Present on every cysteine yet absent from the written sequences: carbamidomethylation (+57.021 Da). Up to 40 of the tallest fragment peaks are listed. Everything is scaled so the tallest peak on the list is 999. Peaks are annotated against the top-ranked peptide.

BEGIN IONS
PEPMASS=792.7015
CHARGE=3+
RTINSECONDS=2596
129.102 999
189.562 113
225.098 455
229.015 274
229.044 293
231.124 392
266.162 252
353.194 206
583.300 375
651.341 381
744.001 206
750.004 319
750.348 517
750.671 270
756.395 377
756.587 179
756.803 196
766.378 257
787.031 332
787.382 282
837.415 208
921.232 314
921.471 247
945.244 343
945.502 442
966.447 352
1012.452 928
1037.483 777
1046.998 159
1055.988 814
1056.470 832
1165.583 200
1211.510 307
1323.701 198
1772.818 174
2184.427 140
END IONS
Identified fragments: 1012.452 -> y18++, 1055.988 -> y19++, 1037.483 -> y9, 225.098 -> int. HS, 651.341 -> y5, 583.300 -> y10++, 966.447 -> y8, 787.031 -> prec-NH3+++, 750.004 -> y20+++, 1211.510 -> b11, 766.378 -> y6, 266.162 -> b2, 837.415 -> y7, 353.194 -> b3, 1165.583 -> y10
Best hit: KHSPTEDEESAKAEADAYIRE
Confidence in the match: 0.90
Also possible: none
Modifications: none
Calculated mass: 2375.0877 Da
Error: -2.1 ppm
Explained intensity: 47%
Backbone bonds with an ion: 9 of 20
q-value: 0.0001
Protein match: Microtubule-associated protein 1B (MAP1B, P46821)
Observed mass: 2375.083 Da
Stretches of unproven order: P4-A11, A17-E21

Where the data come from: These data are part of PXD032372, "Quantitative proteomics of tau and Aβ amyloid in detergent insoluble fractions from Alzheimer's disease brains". Sample organism: Homo sapiens. Sample details: material: frontal cortex; clinical group: Alzheimer's disease. Digestion protease: Lys-N. Spectra were recorded on Orbitrap Eclipse using HCD fragmentation.